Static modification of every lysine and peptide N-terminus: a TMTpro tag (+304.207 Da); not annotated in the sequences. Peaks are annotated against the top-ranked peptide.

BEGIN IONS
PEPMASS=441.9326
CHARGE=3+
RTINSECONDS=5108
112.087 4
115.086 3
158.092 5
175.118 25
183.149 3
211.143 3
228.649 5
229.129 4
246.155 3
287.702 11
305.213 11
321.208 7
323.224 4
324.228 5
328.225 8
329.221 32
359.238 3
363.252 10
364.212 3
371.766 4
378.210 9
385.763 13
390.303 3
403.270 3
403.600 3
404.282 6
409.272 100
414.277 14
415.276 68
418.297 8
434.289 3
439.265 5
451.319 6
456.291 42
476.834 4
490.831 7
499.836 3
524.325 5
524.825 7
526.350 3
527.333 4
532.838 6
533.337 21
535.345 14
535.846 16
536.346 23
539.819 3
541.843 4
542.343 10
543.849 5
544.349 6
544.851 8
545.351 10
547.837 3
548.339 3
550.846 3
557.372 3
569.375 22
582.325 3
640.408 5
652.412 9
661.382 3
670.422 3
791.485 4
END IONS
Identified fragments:
175.118	y1 +R
246.155	y2 +A
359.238	y3 +L
456.291	y4 +P
228.649	y4^2
569.375	y5 +L
418.297	b1 +I
287.702	b2^2 +R
378.210	b3^2 +T(ph)
539.819	b6^2 +LPL
158.092	y1-17
229.129	y2-17
439.265	y4-17
652.412	y6-98
557.372	b2-17
329.221	b3-98^2
385.763	b4-98^2
434.289	b5-98^2
490.831	b6-98^2
526.350	b7-98^2
390.303	a1
409.272	precursor-98^3
183.149	int(LP-28)
211.143	int(LP)
324.228	int(LPL)
112.087	Imm-R-17
305.213	cleaved tag
Candidate: IRT(ph)LPLAR, 99%
Molecular formula: C50[13C]7H104N15[15N]2O16P; Calculated mass: 1322.7760 Da; Precursor mass error: -0.0 ppm; Bond coverage: 7 of 7; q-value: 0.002

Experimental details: Recorded for this sample: fraction: 1. The proteins underwent trypsin digestion. Fragmentation technique: HCD.